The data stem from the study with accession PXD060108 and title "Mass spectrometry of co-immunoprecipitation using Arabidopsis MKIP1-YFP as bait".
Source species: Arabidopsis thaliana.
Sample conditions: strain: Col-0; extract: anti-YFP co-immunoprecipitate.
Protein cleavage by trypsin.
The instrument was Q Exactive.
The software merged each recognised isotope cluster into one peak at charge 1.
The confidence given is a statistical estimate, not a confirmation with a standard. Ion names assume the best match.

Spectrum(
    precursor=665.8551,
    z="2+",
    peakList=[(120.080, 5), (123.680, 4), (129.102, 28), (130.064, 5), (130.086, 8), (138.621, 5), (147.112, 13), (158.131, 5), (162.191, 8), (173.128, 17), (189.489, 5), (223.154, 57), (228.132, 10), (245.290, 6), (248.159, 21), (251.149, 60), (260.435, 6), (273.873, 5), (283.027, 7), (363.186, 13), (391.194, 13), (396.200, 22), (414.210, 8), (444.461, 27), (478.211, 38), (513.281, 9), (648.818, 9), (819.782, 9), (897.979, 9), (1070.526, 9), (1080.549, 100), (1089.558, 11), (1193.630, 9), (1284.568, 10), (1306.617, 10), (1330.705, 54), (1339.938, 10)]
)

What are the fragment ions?
129.102 y1-H2O, 130.086 y1-NH3, 147.112 y1, 223.154 a2, 228.132 VQ internal, 248.159 y2, 251.149 b2, 363.186 y3, 391.194 YVQ internal, 396.200 b3-H2O, 414.210 b3, 478.211 y4, 513.281 b4, 1080.549 y9, 1193.630 y10

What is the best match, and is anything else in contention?
HLYVQVIDDTK
ID confidence: high

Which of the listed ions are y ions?
y1, y2, y3, y4, y9 and y10.